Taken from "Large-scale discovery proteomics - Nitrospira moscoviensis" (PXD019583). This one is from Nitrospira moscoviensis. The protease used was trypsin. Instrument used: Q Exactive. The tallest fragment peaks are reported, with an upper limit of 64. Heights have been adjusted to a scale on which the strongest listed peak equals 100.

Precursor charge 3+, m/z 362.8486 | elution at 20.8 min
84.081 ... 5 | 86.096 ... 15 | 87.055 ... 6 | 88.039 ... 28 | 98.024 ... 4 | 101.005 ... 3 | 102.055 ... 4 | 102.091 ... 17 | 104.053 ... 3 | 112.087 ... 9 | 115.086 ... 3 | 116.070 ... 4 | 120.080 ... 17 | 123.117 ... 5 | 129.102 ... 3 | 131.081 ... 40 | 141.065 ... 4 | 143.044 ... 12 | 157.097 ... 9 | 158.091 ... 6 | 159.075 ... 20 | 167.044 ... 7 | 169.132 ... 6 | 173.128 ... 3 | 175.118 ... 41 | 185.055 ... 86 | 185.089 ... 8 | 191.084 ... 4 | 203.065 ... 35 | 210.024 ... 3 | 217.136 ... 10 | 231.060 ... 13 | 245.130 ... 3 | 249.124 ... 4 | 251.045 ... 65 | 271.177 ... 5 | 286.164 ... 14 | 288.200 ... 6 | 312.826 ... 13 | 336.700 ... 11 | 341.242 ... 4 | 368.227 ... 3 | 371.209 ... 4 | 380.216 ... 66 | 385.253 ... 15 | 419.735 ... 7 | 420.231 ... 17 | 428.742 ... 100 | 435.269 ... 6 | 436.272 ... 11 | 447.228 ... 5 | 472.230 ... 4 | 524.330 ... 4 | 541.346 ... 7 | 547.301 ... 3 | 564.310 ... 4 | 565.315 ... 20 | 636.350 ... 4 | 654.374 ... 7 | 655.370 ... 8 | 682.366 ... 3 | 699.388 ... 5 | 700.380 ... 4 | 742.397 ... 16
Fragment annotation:
86.096 immonium L/I
88.039 a1
104.053 immonium M
112.087 immonium R-NH3
157.097 internal PS-CO
158.091 y1-NH3
175.118 y1
185.089 internal PS
203.065 a2
231.060 b2
271.177 y4^2
286.164 y7^3
288.200 y2
336.700 y5^2
368.227 y3-NH3
371.209 y6-H2O^2
380.216 y6^2
385.253 y3
419.735 y7-H2O^2
420.231 y7-NH3^2
428.742 y7^2
472.230 internal PSMR
524.330 y4-NH3
655.370 y5-NH3
682.366 internal PSMRPI
742.397 y6-NH3
Proposed peptides: {"DDPSMRPIR": "99%"}
PTMs: none | Calculated monoisotopic mass: 1085.5288 Da | Precursor error: -4.4 ppm | Share of listed intensity explained: 51% | Cleavages seen: 7 of 8 | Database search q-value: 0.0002 | Order not shown by the fragments: none